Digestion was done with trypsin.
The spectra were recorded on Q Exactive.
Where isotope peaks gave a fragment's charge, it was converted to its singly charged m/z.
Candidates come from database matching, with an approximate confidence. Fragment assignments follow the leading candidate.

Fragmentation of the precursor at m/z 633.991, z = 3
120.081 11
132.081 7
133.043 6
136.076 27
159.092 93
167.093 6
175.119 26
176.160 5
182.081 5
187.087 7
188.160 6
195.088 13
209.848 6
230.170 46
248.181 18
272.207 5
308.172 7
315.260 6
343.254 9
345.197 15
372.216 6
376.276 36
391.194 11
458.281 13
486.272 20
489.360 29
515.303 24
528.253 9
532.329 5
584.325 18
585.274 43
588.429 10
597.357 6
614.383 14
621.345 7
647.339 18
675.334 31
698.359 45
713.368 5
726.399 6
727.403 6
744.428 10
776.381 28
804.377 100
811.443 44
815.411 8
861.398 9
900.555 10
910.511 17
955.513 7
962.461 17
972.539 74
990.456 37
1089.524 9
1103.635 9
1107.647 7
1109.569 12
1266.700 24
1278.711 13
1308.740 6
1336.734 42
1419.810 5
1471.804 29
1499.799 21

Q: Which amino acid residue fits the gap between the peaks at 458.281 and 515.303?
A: The residue mass of glycine (G) is 57.021, which matches the gap of 57.022.

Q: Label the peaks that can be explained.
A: 133.043 = immonium C(cam), 159.092 = immonium W, 167.093 = internal-GH-CO, 175.119 = y1, 195.088 = internal-GH, 230.170 = intact tag, 308.172 = internal-LGH, 345.197 = b1, 391.194 = y3, 458.281 = b2, 515.303 = b3, 528.253 = y4, 585.274 = y5, 647.339 = a4, 675.334 = b4, 698.359 = y6, 776.381 = a5, 804.377 = b5, 811.443 = y7, 910.511 = y8, 962.461 = a6, 990.456 = b6, 1089.524 = b7

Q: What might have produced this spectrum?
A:
1. [TMT6plex]-DLGC[Carbamidomethyl]EWVILGHSER | very high